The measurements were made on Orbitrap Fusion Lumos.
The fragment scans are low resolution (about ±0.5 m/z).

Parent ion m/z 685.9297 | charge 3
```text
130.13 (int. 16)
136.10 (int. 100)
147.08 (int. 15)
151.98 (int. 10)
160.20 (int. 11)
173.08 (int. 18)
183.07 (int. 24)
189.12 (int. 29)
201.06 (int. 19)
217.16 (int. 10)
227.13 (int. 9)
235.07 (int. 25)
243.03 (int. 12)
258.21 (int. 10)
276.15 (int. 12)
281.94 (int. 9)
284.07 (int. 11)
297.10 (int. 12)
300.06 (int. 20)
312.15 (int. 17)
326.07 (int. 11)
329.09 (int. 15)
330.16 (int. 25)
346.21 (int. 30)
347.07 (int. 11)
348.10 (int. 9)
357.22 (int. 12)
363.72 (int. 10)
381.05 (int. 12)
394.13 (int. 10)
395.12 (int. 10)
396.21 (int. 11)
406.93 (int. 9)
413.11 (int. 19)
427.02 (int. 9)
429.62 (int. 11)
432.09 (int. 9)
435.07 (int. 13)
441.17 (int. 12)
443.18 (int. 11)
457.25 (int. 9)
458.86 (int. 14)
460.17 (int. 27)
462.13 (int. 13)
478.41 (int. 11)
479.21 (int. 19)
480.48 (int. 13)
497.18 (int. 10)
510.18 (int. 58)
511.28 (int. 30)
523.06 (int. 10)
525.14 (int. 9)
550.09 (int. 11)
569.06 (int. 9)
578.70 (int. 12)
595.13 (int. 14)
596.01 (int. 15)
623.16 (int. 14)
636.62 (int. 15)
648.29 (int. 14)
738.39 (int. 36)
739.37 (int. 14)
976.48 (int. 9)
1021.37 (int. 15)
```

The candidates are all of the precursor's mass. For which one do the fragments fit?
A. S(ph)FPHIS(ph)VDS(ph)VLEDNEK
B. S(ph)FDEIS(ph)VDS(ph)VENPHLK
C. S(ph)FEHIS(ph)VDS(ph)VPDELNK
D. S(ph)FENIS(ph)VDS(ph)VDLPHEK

D: S(ph)FENIS(ph)VDS(ph)VDLPHEK.

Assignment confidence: 99%
Matched peaks: 147.08: y1+ | 276.15: y2+ | 413.11: y3+ | 510.18: y4+ | 623.16: y5+ | 312.15: y5++ | 738.39: y6+ | 395.12: y3-H2O+ | 739.37: y6+ M+1